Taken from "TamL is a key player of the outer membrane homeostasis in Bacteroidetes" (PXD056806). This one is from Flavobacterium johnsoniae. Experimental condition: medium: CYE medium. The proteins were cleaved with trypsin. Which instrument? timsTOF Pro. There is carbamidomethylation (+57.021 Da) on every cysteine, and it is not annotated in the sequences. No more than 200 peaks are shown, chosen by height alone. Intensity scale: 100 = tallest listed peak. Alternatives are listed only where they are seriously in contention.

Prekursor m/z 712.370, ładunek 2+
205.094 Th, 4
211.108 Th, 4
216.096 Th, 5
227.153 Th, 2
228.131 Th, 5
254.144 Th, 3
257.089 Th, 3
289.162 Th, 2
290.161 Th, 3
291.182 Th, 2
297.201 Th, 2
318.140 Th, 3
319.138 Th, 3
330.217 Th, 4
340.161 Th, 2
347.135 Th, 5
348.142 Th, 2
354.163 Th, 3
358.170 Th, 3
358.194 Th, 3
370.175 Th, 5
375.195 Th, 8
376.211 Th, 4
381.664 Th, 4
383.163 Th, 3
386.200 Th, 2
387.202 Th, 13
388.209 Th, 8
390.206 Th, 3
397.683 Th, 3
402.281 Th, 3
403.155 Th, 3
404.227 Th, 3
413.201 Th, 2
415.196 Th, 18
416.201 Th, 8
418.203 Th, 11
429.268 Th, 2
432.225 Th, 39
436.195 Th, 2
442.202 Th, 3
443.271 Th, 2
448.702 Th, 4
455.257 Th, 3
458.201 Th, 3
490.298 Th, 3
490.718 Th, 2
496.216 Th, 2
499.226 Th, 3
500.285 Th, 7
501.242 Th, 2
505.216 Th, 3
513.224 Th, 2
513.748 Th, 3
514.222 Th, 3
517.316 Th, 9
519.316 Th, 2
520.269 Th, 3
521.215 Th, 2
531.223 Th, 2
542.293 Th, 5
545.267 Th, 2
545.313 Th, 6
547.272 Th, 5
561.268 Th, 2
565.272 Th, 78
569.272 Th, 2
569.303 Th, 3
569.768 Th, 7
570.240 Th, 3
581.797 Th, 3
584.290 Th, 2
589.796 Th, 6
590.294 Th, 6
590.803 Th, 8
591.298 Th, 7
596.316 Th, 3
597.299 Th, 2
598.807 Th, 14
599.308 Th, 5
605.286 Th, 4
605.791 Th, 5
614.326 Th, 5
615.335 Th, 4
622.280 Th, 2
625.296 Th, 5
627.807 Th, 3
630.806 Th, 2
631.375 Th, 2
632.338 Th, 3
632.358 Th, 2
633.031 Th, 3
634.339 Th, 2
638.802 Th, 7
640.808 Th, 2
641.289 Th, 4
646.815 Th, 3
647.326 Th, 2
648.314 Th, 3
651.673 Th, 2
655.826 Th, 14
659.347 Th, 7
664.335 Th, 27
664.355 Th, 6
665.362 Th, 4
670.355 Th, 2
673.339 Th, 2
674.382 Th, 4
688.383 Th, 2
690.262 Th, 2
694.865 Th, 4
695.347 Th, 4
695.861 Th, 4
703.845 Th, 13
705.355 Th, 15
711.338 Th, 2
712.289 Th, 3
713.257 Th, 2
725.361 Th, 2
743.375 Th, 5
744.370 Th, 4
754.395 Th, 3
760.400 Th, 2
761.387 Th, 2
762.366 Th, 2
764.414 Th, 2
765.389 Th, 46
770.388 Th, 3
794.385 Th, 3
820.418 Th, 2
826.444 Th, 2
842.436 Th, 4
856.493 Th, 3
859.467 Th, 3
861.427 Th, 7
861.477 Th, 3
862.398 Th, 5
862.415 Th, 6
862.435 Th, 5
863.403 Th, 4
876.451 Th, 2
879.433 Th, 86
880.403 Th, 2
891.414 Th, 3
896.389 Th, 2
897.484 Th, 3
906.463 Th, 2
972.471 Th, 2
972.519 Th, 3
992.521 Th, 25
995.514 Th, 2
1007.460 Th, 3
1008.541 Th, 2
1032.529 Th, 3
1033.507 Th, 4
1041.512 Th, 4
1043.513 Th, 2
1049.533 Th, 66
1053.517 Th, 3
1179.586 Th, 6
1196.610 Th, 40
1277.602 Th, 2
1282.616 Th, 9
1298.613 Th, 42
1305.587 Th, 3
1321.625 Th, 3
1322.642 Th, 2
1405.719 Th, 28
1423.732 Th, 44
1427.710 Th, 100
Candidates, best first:
1. LNFGINTVFENR | 99%
Modifications: none
Formula: C64H98N18O19
Explained intensity: 52%
Cleavages seen: 10 of 11
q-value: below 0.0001
Neutral mass: 1422.725 Da
Residues whose order the peaks leave open: N11-R12
Peak annotations:
* 211.108 = b2-NH3
* 216.096 = int. NT
* 228.131 = b2
* 289.162 = y2
* 319.138 = int. NFG
* 358.170 = b3-NH3
* 386.200 = int. GINT
* 404.227 = a4
* 415.196 = b4-NH3
* 416.201 = b4-NH3 13C
* 418.203 = y3
* 432.225 = b4
* 517.316 = a5
* 545.313 = b5
* 547.272 = y4-H2O
* 565.272 = y4
* 589.796 = y10-H2O 2+
* 590.294 = y10-NH3 2+
* 598.807 = y10 2+
* 599.308 = y10 2+ 13C
* 646.815 = y11-H2O 2+
* 647.326 = y5-NH3
* 655.826 = y11 2+
* 659.347 = b6
* 664.335 = y5
* 703.845 = precursor-NH3 2+
* 743.375 = b7-NH3
* 760.400 = b7
* 765.389 = y6
* 842.436 = b8-NH3
* 859.467 = b8
* 861.427 = y7-H2O
* 862.398 = y7-NH3
* 863.403 = y7-NH3 13C
* 879.433 = y7
* 992.521 = y8
* 1032.529 = y9-NH3
* 1049.533 = y9
* 1179.586 = y10-NH3
* 1196.610 = y10
* 1423.732 = precursor